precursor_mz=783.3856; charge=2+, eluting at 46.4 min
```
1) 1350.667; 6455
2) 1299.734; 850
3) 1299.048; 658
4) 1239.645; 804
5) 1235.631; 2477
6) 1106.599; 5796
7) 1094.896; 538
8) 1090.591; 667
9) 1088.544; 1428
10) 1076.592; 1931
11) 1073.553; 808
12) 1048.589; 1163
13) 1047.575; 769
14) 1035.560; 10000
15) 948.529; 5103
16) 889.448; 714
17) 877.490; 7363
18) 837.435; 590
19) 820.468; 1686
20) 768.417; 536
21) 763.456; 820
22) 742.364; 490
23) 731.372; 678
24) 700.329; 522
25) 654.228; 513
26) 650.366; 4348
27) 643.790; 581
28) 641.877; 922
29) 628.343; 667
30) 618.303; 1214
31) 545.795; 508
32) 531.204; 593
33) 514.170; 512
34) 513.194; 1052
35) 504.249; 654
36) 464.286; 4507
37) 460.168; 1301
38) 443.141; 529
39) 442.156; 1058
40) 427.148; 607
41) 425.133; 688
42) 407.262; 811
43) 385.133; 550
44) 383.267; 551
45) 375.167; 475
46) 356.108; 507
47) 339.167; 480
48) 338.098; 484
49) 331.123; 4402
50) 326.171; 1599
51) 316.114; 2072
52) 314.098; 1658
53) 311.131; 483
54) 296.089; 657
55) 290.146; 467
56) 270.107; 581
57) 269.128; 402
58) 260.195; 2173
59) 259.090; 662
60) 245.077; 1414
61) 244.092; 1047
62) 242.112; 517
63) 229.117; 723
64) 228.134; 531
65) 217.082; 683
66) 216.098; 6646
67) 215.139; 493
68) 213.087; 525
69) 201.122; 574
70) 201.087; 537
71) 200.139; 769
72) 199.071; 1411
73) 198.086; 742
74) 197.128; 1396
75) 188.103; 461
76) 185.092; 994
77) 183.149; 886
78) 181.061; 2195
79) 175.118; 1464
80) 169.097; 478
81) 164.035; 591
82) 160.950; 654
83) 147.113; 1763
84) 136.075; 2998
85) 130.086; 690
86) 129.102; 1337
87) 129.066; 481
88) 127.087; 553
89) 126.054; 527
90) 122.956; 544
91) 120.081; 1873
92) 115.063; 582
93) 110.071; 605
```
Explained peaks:
  120.081 Imm-F
  129.066 AG internal
  129.102 y(1)-H2O
  130.086 y(1)-NH3
  147.113 y(1)
  188.103 a(2)
  198.086 b(2)-H2O
  199.071 b(2)-NH3
  201.087 EA internal
  216.098 b(2)
  217.082 DE-CO internal
  228.134 GGL internal
  244.092 QD internal
  245.077 DE internal
  260.195 y(2)
  314.098 b(3)-NH3
  316.114 DEA internal
  331.123 b(3)
  407.262 y(3)
  442.156 b(4)-H2O
  443.141 b(4)-NH3
  460.168 b(4)
  464.286 y(4)
  513.194 b(5)-H2O
  531.204 b(5)
  650.366 y(5)
  763.456 y(6)
  820.468 y(7)
  877.490 y(8)
  948.529 y(9)
  1035.560 y(10)
  1106.599 y(11)
  1235.631 y(12)
  1350.667 y(13)
ID: SQDEASAGGLWGFIK, secure
Elemental formula: C70H104N18O23
Intensity explained: 65%
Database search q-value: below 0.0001
Source protein: Protein PRRC1 (PRRC1, A0A8C0P9F8)
Species: Canis lupus
Measured neutral mass: 1564.757 Da
Residues whose order the peaks leave open: S1-Q2

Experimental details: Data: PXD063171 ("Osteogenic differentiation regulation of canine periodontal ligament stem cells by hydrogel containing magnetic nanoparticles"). Derived from Canis lupus lupus. The study tests whether an injectable silk fibroin hydrogel containing magnetic nanohydroxyapatite and/or osteogenic growth peptide promotes osteogenic differentiation of canine periodontal ligament stem cells. Proteomics of cells cultured with the different hydrogel formulations was used to identify the signalling pathways involved. Sample conditions: material: periodontal ligament stem cells. Digestion: trypsin. Instrument used: Q Exactive.